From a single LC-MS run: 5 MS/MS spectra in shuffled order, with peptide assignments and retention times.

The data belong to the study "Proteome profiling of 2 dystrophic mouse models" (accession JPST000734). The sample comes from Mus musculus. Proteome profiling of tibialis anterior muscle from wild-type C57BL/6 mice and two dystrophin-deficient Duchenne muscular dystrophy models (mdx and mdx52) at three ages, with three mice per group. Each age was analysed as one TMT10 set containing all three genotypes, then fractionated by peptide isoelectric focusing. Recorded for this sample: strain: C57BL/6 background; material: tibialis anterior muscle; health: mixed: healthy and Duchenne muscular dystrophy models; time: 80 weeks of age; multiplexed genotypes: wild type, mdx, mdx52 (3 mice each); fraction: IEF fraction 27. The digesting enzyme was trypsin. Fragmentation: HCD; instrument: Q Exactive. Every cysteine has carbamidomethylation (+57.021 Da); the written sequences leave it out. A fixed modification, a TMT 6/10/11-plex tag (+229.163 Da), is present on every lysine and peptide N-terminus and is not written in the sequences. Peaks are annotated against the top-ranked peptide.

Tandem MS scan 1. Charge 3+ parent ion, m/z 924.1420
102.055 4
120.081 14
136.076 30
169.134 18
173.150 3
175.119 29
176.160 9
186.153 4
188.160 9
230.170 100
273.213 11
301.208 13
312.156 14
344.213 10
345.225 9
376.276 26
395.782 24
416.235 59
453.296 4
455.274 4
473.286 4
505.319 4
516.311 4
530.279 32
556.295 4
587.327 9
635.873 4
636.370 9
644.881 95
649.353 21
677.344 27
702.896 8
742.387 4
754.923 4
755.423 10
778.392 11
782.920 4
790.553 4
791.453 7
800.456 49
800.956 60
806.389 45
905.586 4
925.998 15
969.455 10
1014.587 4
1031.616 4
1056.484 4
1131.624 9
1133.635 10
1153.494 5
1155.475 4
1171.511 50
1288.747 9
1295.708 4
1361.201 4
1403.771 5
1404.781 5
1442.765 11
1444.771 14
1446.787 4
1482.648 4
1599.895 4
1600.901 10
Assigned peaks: imm. E at 102.055 | imm. F at 120.081 | imm. Y at 136.076 | y1 at 175.119 | cleaved tag at 230.170 | a1 at 273.213 | b1 at 301.208 | int DPV at 312.156 | y3 at 345.225 | b2 at 416.235 | y4-H2O at 455.274 | y4 at 473.286 | y7 2+ at 516.311 | b3 at 530.279 | y5 at 587.327 | y10-H2O 2+ at 635.873 | y10-NH3 2+ at 636.370 | y10 2+ at 644.881 | a4 at 649.353 | b4 at 677.344 | a5 at 778.392 | y13-H2O 2+ at 791.453 | y13 2+ at 800.456 | y13 2+ M+1 at 800.956 | b5 at 806.389 | b6 at 969.455 | y7-NH3 at 1014.587 | y7 at 1031.616 | b7 at 1056.484 | b8-H2O at 1153.494 | b8 at 1171.511 | y10 at 1288.747 | y11 at 1403.771 | y11 M+1 at 1404.781 | b11 at 1482.648 | y13 at 1599.895
Putative peptide: ADNFEYSDPVDGSISKNQGLR
Confidence in the match: 99%
tR = 42.3 min

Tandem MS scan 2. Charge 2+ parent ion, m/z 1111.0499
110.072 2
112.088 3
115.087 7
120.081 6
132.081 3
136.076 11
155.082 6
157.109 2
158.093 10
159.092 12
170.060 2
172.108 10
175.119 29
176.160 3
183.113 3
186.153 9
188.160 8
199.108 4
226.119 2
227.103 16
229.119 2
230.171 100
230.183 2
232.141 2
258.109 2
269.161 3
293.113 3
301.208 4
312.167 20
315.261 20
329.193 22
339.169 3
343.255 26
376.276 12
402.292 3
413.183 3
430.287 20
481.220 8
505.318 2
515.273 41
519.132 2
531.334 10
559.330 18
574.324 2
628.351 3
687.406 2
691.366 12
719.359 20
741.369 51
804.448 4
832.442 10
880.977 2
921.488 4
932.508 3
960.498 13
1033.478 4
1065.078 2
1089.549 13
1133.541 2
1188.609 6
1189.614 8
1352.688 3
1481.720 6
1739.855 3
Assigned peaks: imm. R-NH3 at 112.088 | imm. Y at 136.076 | int PG at 155.082 | y1-H2O at 157.109 | y1-NH3 at 158.093 | imm. W at 159.092 | y1 at 175.119 | int EP-CO at 199.108 | int EP at 227.103 | int EV at 229.119 | cleaved tag at 230.171 | y2 at 232.141 | int QE at 258.109 | int YE at 293.113 | y3-NH3 at 312.167 | a1 at 315.261 | y3 at 329.193 | b1 at 343.255 | a2 at 402.292 | int PEW at 413.183 | b2 at 430.287 | y4 at 515.273 | a3 at 531.334 | b3 at 559.330 | a4 at 691.366 | b4 at 719.359 | y6 at 741.369 | a5 at 804.448 | b5 at 832.442 | a6 at 932.508 | b6 at 960.498 | y8 at 1033.478 | b7 at 1089.549 | b8 at 1188.609 | b8 M+1 at 1189.614
Putative peptide: LSECLQEVYEPEWPGR
Confidence in the match: 99%
tR = 54.0 min

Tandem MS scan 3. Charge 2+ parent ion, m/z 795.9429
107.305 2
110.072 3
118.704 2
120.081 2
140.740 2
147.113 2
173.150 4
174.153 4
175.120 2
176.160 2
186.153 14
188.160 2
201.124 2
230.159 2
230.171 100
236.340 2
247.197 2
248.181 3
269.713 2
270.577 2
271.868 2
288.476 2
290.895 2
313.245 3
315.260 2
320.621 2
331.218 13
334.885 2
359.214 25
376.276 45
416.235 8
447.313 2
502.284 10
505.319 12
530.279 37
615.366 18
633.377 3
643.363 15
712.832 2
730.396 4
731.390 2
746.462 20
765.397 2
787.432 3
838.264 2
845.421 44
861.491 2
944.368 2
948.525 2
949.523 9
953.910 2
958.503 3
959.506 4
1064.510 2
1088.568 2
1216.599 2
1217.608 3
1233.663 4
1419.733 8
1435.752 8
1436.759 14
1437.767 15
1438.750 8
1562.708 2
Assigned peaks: int IS at 201.124 | cleaved tag at 230.171 | a1 at 331.218 | b1 at 359.214 | y1 at 376.276 | b2 at 416.235 | a3 at 502.284 | y2 at 505.319 | b3 at 530.279 | y3-H2O at 615.366 | y3 at 633.377 | b4 at 643.363 | b5 at 730.396 | y4 at 746.462 | parent-NH3 2+ at 787.432 | b6 at 845.421 | y5 at 861.491 | y6 at 948.525 | b7 at 958.503
Putative peptide: EGNISDLQEK
Confidence in the match: 99%
tR = 34.2 min

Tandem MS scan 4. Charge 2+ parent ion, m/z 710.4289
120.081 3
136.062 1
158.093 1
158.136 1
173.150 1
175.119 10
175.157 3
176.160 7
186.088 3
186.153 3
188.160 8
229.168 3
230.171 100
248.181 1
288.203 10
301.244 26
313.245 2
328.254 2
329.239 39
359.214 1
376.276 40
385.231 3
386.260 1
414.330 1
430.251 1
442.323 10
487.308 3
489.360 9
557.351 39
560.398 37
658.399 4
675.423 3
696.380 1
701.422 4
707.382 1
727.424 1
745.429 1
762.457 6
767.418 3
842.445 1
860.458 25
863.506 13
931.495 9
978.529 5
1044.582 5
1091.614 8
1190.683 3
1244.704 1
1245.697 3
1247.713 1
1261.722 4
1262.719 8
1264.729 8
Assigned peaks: cleaved tag at 230.171 | a1 at 301.244 | b1 at 329.239 | y1 at 376.276 | a2 at 414.330 | b2 at 442.323 | y2 at 489.360 | b3 at 557.351 | y3 at 560.398 | b4 at 658.399 | y4 at 675.423 | parent-H2O 2+ at 701.422 | b5-H2O at 727.424 | b5 at 745.429 | y5 at 762.457 | b6-H2O at 842.445 | b6 at 860.458 | y6 at 863.506 | b7 at 931.495 | y7 at 978.529 | b8 at 1044.582 | y8 at 1091.614
Putative peptide: VLDTSDALK
Confidence in the match: 99%
tR = 43.5 min

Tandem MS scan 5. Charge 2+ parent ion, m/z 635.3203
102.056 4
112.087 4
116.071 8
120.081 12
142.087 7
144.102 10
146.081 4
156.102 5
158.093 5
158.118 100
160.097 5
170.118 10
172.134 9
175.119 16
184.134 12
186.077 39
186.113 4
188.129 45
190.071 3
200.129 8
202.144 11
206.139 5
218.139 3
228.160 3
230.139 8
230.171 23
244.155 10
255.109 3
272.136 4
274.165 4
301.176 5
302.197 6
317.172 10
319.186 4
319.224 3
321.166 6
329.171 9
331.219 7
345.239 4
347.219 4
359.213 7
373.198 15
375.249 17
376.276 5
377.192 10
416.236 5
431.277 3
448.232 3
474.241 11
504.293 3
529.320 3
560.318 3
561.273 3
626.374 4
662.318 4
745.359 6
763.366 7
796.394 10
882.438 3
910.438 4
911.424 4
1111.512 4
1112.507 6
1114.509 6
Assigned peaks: imm. E at 102.056 | imm. R-NH3 at 112.087 | imm. F at 120.081 | y1-NH3 at 158.093 | y1 at 175.119 | cleaved tag at 230.171 | y2-NH3 at 272.136 | a1 at 331.219 | b1 at 359.213 | b2 at 474.241 | b3 at 561.273 | b4 at 662.318 | b5-H2O at 745.359 | b5 at 763.366 | y7 at 796.394 | a6 at 882.438 | b6 at 910.438 | y8 at 911.424
Putative peptide: EDSTTFANR
Confidence in the match: 99%
tR = 22.4 min